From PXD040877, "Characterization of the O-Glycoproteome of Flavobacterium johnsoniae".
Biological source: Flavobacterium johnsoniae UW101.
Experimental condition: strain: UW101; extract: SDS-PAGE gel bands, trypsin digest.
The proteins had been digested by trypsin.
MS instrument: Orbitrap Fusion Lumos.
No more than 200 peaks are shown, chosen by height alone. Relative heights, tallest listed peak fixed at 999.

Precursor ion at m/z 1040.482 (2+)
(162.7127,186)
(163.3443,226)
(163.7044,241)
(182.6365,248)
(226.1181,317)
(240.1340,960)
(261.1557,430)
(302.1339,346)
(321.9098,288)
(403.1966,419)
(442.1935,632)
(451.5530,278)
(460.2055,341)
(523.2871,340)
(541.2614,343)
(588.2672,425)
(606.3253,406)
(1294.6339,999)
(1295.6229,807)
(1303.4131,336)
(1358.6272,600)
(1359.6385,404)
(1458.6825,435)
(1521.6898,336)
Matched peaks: 261.1557 is y2 +NK, 523.2871 is y4 +YV, 1358.6272 is y11, 1521.6898 is y12 +Y, 460.2055 is b4, 606.3253 is y5-CH4SO, 1294.6339 is y11-CH4SO, 240.1340 is b2-H2O, 442.1935 is b4-H2O, 541.2614 is b5-H2O, 302.1339 is internal-SDV, 588.2672 is internal-PDLFD, 1359.6385 is y11+i
Rank 1: EKSDVYPDLFDTM[Oxidation]YVNK (90%)
Modifications: oxidation on M13 | Elemental formula: C93H138N20O32S | Calculated monoisotopic mass: 2078.9507 Da | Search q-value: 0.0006 | Precursor neutral mass: 2078.949 Da | Stretches of unproven order: E1-D4, P7-M13, Y14-V15, N16-K17